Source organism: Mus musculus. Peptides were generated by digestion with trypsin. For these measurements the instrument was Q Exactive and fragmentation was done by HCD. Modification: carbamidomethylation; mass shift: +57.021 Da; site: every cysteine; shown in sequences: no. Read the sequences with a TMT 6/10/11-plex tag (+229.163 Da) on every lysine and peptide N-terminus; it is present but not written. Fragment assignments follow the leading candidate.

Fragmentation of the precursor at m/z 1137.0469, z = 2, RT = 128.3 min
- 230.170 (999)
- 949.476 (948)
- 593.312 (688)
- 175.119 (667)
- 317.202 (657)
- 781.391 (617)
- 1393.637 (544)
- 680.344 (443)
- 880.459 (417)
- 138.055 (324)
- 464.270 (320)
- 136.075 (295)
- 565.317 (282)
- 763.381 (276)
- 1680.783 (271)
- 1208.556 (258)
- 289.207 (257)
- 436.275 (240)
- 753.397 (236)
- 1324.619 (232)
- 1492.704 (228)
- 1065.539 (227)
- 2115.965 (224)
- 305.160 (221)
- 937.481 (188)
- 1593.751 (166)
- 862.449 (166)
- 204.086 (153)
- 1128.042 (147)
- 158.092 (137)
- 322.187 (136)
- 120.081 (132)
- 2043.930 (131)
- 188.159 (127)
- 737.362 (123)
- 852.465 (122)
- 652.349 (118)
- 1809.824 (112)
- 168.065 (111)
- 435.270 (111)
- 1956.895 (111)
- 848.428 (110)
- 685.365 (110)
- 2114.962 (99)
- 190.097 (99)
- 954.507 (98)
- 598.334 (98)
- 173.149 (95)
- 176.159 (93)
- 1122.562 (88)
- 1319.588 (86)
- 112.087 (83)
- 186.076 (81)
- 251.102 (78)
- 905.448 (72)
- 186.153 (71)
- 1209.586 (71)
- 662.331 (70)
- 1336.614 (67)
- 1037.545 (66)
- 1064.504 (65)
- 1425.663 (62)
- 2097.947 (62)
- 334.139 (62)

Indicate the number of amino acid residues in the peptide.
Residues: 18.

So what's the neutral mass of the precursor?
That works out to 2272.079 Da: (m/z − 1.00728) × 2.

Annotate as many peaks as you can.
y1 (175.119) | y2 (322.187) | y3 (435.270) | y4 (598.334) | y5 (685.365) | y6 (848.428) | y7 (949.476) | y8 (1064.504) | y10 (1208.556) | y11 (1336.614) | y12 (1393.637) | y13 (1492.704) | y14 (1593.751) | y15 (1680.783) | y16 (1809.824) | y17 (1956.895) | b1 (317.202) | b2 (464.270) | b3 (593.312) | b4 (680.344) | b5 (781.391) | b6 (880.459) | b7 (937.481) | b8 (1065.539) | b9 (1122.562) | b10 (1209.586) | b11 (1324.619) | b12 (1425.663) | y1-NH3 (158.092) | y2-NH3 (305.160) | y11-NH3 (1319.588) | b4-H2O (662.331) | b5-H2O (763.381) | b6-H2O (862.449) | a1 (289.207) | a2 (436.275) | a3 (565.317) | a4 (652.349) | a5 (753.397) | a6 (852.465) | a8 (1037.545) | precursor-H2O(2+) (1128.042) | int(YS) (251.102) | R-NH3 immonium (112.087) | F immonium (120.081) | Y immonium (136.075) | cleaved tag (230.170)

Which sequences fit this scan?
SFESTVGQGSDTYSYIFR
P(correct): 99%

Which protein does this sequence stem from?
Cation-dependent mannose-6-phosphate receptor (M6pr, P24668), residues 60 to 77.

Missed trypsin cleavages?
No.

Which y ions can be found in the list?
y1, y2, y3, y4, y5, y6, y7, y8, y10, y11, y12, y13, y14, y15, y16 and y17.

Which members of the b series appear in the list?
b1, b2, b3, b4, b5, b6, b7, b8, b9, b10, b11 and b12.